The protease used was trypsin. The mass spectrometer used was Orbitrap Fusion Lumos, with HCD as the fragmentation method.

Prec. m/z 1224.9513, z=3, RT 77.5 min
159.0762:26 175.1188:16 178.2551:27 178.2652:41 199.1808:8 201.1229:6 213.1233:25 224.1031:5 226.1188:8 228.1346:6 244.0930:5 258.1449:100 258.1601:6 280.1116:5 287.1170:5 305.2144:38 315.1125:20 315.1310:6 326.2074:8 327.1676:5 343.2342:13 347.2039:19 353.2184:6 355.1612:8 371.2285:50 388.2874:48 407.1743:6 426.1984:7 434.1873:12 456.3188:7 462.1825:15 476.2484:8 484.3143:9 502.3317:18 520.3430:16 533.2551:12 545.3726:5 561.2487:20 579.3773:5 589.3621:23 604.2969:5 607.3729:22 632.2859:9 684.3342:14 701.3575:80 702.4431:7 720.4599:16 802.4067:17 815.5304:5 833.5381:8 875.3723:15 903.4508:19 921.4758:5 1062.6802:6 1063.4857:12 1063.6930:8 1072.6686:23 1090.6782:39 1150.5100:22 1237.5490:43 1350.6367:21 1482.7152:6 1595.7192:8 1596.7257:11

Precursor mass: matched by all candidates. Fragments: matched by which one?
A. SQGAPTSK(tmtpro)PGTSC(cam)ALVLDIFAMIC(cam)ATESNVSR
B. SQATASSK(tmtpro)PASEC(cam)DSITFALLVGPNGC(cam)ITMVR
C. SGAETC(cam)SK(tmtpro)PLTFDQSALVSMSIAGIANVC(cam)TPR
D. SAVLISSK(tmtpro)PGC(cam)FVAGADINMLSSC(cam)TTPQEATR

Final answer: D, SAVLISSK(tmtpro)PGC(cam)FVAGADINMLSSC(cam)TTPQEATR.

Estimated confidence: 99%
Marked peaks: 159.0762 (b2); 175.1188 (y1); 201.1229 (internal IS); 226.1188 (internal PQ); 228.1346 (internal IN); 244.0930 (internal GAD); 258.1449 (b3); 305.2144 (cleaved tag); 315.1125 (internal PGC(cam)); 315.1310 (internal AGAD); 327.1676 (internal TPQ); 343.2342 (a4); 347.2039 (y3); 353.2184 (b4-H2O); 355.1612 (internal PQE); 371.2285 (b4); 407.1743 (internal C(cam)FV); 426.1984 (internal PQEA); 456.3188 (a5); 462.1825 (internal PGC(cam)F); 476.2484 (y4); 484.3143 (b5); 502.3317 (internal SK(tmtpro)-H2O); 520.3430 (internal SK(tmtpro)); 561.2487 (internal PGC(cam)FV); 589.3621 (internal SSK(tmtpro)-H2O); 607.3729 (internal SSK(tmtpro)); 632.2859 (internal PGC(cam)FVA); 684.3342 (y6-NH3); 701.3575 (y6); 720.4599 (internal ISSK(tmtpro)); 802.4067 (y7); 903.4508 (y8); 1062.6802 (a8); 1063.4857 (y9); 1063.6930 (a8 iso1); 1072.6686 (b8-H2O); 1090.6782 (b8); 1150.5100 (y10); 1237.5490 (y11); 1350.6367 (y12); 1595.7192 (y14); 1596.7257 (y14 iso1)